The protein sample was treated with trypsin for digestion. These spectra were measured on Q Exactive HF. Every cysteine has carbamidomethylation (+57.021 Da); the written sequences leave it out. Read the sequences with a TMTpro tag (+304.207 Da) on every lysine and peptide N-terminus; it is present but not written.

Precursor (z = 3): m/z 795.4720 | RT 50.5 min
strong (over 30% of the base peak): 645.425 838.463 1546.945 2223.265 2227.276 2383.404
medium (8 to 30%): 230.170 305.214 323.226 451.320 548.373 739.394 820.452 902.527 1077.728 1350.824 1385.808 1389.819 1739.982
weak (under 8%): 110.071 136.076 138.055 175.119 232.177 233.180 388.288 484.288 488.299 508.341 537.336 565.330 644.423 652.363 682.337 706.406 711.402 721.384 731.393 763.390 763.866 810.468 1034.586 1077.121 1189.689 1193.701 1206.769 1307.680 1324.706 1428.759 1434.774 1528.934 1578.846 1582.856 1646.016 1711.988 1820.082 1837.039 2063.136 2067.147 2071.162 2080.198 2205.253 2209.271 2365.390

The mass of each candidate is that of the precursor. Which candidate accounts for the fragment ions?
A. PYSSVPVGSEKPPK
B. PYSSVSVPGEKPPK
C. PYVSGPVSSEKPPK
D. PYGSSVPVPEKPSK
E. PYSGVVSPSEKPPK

A, peptide PYSSVPVGSEKPPK. The b and y ions that match come to 17 for A, 15 for B, 10 for C, 3 for D and 11 for E.

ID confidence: almost certain
Fragment ions: y3 at 645.425, y9 at 1546.945, b5 at 838.463, b11 at 1739.982, b4 at 739.394, int PVGSEK at 902.527, cleaved tag at 305.214, y1 at 451.320, y7 at 1350.824, y2 at 548.373, b5-H2O at 820.452, y4 at 1077.728, a5 at 810.468, b4-H2O at 721.384, b3 at 652.363, a11 at 1711.988, b2 at 565.330, b7 at 1034.586, b10 at 1307.680, int GSEK at 706.406, y5 at 1206.769, a2 at 537.336, a4 at 711.402, y9-H2O at 1528.934, y12 at 1820.082, Imm-Y at 136.076, y10 at 1646.016, b12 at 1837.039